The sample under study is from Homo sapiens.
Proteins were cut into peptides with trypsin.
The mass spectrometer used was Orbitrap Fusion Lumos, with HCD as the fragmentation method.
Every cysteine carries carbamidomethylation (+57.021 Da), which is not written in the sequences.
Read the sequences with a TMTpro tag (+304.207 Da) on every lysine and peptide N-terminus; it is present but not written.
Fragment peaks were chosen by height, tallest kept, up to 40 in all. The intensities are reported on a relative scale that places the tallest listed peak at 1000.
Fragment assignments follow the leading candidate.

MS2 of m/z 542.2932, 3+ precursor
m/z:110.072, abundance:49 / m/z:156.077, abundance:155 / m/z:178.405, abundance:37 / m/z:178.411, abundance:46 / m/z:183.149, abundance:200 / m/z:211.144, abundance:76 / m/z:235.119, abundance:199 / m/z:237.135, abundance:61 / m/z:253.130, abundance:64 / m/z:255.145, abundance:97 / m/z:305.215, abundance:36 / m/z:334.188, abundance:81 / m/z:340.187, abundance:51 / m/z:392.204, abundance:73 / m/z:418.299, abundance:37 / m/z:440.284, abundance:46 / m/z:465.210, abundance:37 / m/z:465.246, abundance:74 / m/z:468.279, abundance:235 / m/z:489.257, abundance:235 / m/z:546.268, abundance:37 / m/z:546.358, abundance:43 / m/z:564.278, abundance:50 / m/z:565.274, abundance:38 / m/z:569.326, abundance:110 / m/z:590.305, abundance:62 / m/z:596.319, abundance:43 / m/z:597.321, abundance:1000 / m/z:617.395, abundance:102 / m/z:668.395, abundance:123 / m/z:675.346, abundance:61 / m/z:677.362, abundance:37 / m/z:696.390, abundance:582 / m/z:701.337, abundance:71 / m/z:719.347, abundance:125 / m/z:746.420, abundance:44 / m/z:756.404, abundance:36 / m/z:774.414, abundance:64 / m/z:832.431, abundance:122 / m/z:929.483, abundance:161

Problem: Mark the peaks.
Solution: 110.072: immonium H; 156.077: y1; 183.149: int. PL-CO; 211.144: int. PL; 235.119: int. PH; 237.135: y2-H2O; 255.145: y2; 305.215: cleaved tag; 334.188: int. PHV; 340.187: int. PLE; 392.204: y3; 440.284: a1; 465.210: int. ETPH; 465.246: y8(2+); 468.279: b1; 489.257: y4; 569.326: a2; 590.305: y5; 597.321: b2; 668.395: a3; 675.346: int. PLETPH; 696.390: b3; 701.337: y6-H2O; 719.347: y6; 832.431: y7; 929.483: y8

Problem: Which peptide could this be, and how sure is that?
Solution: YEVPLETPHVH
Chance of being right: 99%